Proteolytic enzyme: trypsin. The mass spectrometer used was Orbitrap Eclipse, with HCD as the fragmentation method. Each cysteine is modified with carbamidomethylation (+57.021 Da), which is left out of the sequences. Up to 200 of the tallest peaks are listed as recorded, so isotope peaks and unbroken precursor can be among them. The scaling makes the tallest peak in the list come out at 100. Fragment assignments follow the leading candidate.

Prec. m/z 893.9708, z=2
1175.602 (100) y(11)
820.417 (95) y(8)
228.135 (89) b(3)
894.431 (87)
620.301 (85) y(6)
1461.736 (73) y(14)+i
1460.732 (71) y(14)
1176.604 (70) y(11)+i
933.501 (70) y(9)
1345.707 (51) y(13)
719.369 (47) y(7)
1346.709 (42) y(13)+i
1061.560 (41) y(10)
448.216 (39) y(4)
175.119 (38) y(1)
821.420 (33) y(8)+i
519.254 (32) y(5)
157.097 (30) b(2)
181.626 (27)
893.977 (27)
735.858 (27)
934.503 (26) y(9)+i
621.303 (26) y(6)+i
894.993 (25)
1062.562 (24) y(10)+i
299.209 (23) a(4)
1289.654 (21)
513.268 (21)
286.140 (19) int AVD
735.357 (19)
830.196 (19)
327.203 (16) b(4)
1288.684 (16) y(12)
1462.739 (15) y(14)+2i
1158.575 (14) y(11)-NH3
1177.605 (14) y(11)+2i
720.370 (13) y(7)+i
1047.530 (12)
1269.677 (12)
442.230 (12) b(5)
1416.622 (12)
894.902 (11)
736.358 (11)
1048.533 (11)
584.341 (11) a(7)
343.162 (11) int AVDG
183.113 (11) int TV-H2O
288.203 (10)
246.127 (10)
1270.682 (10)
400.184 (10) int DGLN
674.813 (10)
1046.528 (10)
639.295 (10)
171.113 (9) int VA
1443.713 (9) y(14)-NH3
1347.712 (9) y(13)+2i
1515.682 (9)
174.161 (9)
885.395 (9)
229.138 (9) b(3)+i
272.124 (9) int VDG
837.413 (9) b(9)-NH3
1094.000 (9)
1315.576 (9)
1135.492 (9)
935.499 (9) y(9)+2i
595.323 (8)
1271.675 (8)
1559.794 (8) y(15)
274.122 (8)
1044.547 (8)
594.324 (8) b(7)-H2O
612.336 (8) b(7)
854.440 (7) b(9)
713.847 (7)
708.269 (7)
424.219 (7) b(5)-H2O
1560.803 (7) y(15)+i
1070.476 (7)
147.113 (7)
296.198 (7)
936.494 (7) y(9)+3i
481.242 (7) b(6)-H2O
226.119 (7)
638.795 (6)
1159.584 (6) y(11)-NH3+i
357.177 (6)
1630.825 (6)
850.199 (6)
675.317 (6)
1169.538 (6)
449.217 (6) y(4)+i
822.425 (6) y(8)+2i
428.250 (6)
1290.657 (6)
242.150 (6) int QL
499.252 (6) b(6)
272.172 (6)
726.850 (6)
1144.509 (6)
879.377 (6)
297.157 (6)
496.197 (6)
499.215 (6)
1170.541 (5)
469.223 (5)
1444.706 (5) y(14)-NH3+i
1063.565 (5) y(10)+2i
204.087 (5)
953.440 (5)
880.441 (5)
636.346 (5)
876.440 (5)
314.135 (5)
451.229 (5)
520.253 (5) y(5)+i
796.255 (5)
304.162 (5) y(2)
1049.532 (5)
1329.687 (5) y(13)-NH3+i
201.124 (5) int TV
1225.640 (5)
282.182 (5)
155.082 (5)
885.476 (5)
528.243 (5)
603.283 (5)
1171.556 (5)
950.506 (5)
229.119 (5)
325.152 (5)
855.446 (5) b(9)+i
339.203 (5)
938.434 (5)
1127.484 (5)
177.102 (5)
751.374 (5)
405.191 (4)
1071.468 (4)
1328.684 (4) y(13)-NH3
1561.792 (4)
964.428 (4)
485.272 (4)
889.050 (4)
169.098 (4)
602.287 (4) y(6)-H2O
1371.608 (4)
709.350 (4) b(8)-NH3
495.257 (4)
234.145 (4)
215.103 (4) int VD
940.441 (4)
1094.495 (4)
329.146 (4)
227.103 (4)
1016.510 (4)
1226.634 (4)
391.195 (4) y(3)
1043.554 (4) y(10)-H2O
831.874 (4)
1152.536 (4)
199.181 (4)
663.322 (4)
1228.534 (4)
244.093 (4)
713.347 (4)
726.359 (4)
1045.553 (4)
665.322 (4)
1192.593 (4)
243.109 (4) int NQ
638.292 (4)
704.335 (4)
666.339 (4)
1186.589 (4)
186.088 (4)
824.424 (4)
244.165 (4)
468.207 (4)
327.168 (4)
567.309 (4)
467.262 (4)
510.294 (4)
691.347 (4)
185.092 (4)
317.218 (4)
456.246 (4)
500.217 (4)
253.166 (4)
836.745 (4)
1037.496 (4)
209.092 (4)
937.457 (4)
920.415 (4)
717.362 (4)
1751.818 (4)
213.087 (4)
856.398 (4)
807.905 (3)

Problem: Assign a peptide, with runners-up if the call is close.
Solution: GVAVDGLNQLTVTAGSER
Posterior probability: 0.99

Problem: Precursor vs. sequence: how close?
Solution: The calculated m/z comes out at 893.9683, for an error of +2.8 ppm.